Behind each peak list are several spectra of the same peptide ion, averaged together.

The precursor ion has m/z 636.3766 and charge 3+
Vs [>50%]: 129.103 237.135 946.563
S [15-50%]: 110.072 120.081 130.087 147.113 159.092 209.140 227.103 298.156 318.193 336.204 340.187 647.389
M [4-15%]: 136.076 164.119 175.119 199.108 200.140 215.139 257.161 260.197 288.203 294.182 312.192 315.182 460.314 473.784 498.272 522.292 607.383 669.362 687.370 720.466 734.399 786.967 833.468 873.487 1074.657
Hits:
- HVVPTLWKPEIFSLIK (very strong)
Modifications: none; Chemical formula: C94H147N21O21; Cleavages seen: 10 of 15
Ions assigned: imm. H = 110.072 | imm. F = 120.081 | y(1)-H2O = 129.103 | y(1)-NH3 = 130.087 | y(1) = 147.113 | imm. W = 159.092 | internal-PT = 199.108 | a(2) = 209.140 | internal-TL = 215.139 | internal-PE = 227.103 | b(2) = 237.135 | y(2) = 260.197 | internal-PTL-H2O = 294.182 | internal-PTL = 312.192 | internal-WK = 315.182 | b(3)-H2O = 318.193 | b(3) = 336.204 | internal-PEI = 340.187 | y(4) = 460.314 | y(8)++ = 473.784 | internal-PTLW = 498.272 | y(5) = 607.383 | b(6) = 647.389 | internal-PEIFSL = 687.370 | y(6) = 720.466 | b(7) = 833.468 | y(8) = 946.563 | y(9) = 1074.657

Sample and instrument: Sampled organism(s): Escherichia coli. Peptides were fragmented with HCD.